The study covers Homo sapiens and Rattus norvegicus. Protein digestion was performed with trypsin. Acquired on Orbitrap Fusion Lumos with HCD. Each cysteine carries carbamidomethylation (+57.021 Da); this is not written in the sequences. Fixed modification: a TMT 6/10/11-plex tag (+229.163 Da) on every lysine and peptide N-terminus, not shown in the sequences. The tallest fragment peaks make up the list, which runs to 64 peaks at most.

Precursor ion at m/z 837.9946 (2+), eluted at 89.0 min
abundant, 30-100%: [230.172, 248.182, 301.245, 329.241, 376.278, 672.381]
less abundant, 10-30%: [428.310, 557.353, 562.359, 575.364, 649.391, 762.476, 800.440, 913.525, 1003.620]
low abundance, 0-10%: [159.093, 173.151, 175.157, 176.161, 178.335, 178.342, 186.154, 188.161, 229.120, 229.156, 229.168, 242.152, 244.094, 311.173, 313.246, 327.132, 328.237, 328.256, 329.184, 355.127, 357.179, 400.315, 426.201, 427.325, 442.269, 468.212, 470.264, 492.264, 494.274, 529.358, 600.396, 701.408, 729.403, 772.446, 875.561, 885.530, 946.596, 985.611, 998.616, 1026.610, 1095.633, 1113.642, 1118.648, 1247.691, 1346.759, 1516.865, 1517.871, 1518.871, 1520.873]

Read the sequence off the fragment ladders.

The precursor is at m/z 837.9946, its charge is 2+, and its neutral mass is 1673.975 Da.

Stepping through the y ions from the C-terminus, beginning from water plus a proton (19.018):
y1 376.278: +357.260 = K(+229.16)
y2 562.359: +186.081 = W
y3 649.391: +87.032 = S
y4 762.476: +113.085 = L/I
y5 875.561: +113.085 = L/I
y6 946.596: +71.035 = A
y7 1003.620: +57.024 = G
y8 1118.648: +115.028 = tentatively D
y9 1247.691: +129.043 = E
y10 1346.759: +99.068 = V
Intact peptide (MH+) less the final y ion: 328.22 = V with the terminal +229.16

b-ion ladder, read starting at the N-terminus, from a single proton (1.007):
b1 329.241: +328.234 = V with the terminal +229.16
b2 428.310: +99.069 = V
b3 557.353: +129.043 = E
b4 672.381: +115.028 = tentatively D
b5 729.403: +57.022 = G
b6 800.440: +71.037 = A
b7 913.525: +113.085 = L/I
b8 1026.610: +113.085 = L/I
b9 1113.642: +87.032 = S
From the final b ion to the whole peptide (MH+ minus water): 543.33 = perhaps K(+229.16) + W (order unknown)

Together the steps give VVE(115.028 Da)GALLSWK, with each open stretch written as its mass. L = Leu or Ile.

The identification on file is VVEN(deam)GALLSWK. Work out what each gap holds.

N(deam) accounts for the 115.028 gap (calc. 115.027).
Its calculated mass is 1673.976 Da, and the precursor gives 1673.975.

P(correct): 99%
Interpreted peaks: imm W = 159.093 | internal VE = 229.120 | whole tag = 230.172 | internal GAL = 242.152 | internal N(deam)GA = 244.094 | a1 = 301.245 | b1 = 329.241 | internal N(deam)GAL = 357.179 | y1 = 376.278 | a2 = 400.315 | b2 = 428.310 | a3 = 529.358 | b3 = 557.353 | y2 = 562.359 | y3 = 649.391 | b4 = 672.381 | a5 = 701.408 | b5 = 729.403 | y4 = 762.476 | a6 = 772.446 | b6 = 800.440 | y5 = 875.561 | a7 = 885.530 | b7 = 913.525 | y6 = 946.596 | y7-H2O = 985.611 | a8 = 998.616 | y7 = 1003.620 | b8 = 1026.610 | b9-H2O = 1095.633 | b9 = 1113.642 | y8 = 1118.648 | y9 = 1247.691 | y10 = 1346.759